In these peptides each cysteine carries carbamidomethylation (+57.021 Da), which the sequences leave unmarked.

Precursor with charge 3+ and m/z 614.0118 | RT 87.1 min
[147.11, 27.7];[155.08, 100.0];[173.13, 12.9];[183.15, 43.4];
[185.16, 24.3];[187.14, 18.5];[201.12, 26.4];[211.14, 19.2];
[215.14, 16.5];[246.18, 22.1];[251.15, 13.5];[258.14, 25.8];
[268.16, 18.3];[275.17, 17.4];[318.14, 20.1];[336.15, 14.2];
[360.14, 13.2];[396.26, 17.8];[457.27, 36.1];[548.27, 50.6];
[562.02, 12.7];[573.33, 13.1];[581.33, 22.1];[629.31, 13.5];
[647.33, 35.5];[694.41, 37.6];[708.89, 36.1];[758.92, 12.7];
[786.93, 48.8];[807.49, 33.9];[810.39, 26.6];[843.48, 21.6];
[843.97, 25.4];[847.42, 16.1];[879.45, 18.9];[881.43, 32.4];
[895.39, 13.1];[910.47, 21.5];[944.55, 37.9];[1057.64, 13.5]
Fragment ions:
y1+	147.11
b2+	155.08
internal VT-CO	173.13
internal PL-CO	183.15
internal VT	201.12
internal PL	211.14
y2+	246.18
internal LH	251.15
internal GVT	258.14
b3+	268.16
internal SFT-H2O	318.14
internal SFT	336.15
internal TEE	360.14
y5+	581.33
y6+	694.41
y12++	708.89
y14++	786.93
y7+	807.49
y15++	843.48
y15++ iso1	843.97
y8+	944.55
y9+	1057.64
Best hit: GPLGVTEELHIISFTVK
Match confidence: very high
Also possible: nothing close
Mods: none
Error: -0.3 ppm
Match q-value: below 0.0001
Protein match: Signal transducer and activator of transcription 2 (STAT2, P52630)
Protein's organism: Homo sapiens
Residues the ladder does not order: G1-P2, G4-V5, T6-E8, S13-T15

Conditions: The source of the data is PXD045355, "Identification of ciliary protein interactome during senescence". The sample was obtained from Homo sapiens. Sample details: strain: RPTEC/TERT1; material: renal proximal tubular epithelial cells; genotype: APEX2 only; extract: streptavidin enrichment of biotinylated proteins. The proteins underwent trypsin digestion. Spectrometer: Q Exactive.